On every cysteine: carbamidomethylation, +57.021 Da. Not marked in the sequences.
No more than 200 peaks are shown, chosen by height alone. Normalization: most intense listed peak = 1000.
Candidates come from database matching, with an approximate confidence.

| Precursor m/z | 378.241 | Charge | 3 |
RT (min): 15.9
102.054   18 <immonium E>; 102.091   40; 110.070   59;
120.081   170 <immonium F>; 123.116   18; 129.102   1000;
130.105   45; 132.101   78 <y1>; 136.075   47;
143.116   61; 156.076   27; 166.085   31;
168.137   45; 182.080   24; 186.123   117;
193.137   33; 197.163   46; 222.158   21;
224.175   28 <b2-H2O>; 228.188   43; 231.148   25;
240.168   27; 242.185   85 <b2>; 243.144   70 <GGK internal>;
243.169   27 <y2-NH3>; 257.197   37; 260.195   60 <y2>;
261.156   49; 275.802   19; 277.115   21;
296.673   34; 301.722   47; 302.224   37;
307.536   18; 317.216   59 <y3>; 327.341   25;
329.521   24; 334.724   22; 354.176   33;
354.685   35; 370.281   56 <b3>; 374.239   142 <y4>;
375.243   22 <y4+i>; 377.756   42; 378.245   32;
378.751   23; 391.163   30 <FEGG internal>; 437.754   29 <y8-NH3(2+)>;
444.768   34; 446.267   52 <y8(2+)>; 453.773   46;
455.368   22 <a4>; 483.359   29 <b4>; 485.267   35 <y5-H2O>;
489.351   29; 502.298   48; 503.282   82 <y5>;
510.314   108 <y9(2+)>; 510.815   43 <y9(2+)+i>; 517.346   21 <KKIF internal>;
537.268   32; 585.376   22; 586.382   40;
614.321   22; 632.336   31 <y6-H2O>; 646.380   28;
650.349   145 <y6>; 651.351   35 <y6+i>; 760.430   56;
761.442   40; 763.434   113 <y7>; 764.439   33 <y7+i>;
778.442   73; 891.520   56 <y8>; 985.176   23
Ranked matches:
  LKKIFEGGKL (almost certain, 99%)
Mods: none
Elemental formula: C54H93N13O13
Theoretical neutral mass: 1131.7016 Da
Share of listed intensity explained: 38%
Cleavages seen: 9 of 9
Source protein: Acrosomal protein SP-10 (ACRV1, P26436)
Location: 219-228
Peptide ends: one end was not made by the enzyme
Order taken from the database: none

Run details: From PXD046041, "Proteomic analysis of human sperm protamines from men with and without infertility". Source species: Homo sapiens. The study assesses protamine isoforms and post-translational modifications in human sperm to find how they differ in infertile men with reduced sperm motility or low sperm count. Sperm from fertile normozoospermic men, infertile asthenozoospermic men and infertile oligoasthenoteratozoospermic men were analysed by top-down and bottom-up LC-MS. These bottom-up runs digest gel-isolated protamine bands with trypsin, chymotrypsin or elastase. The sample: material: sperm; extract: acid-extracted protamines, gel bands of protamine 1 and 2. Peptides were produced with chymotrypsin as the protease. Instrument: Orbitrap Fusion Lumos.